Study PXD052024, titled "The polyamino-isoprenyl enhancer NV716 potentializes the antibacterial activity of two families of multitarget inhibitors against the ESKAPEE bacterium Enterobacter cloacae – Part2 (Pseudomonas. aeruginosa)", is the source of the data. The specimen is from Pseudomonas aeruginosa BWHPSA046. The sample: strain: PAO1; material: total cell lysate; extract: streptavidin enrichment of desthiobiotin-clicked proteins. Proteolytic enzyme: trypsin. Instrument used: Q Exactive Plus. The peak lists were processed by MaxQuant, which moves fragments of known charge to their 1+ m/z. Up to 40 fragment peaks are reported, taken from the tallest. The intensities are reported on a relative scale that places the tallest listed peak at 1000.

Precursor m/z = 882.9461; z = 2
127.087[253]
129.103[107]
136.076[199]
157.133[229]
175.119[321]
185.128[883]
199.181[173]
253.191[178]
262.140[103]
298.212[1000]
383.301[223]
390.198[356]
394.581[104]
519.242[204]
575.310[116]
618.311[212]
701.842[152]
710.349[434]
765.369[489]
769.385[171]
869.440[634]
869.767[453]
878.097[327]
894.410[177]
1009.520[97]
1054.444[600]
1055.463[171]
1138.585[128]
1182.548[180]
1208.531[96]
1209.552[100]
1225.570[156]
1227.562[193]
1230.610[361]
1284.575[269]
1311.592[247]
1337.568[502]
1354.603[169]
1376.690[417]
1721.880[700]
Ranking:
1. IALIEK(carb)C(cam)EFVEGADK: 0.90
Molecular formula: C77H125N19O26S | Monoisotopic mass: 1763.8764 Da | Explained intensity: 44% | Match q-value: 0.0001 | Neutral mass: 1763.878 Da | Order taken from the database: I1-A2, G12-A13, D14-K15
Peaks accounted for:
mz,ion
129.103,y(1)-H2O
157.133,a(2)
185.128,b(2)
262.140,y(2)
298.212,b(3)
390.198,y(4)
519.242,y(5)
618.311,y(6)
765.369,y(7)
894.410,y(8)
1054.444,y(9)
1208.531,y(10)-NH3
1225.570,y(10)
1337.568,y(11)-NH3
1354.603,y(11)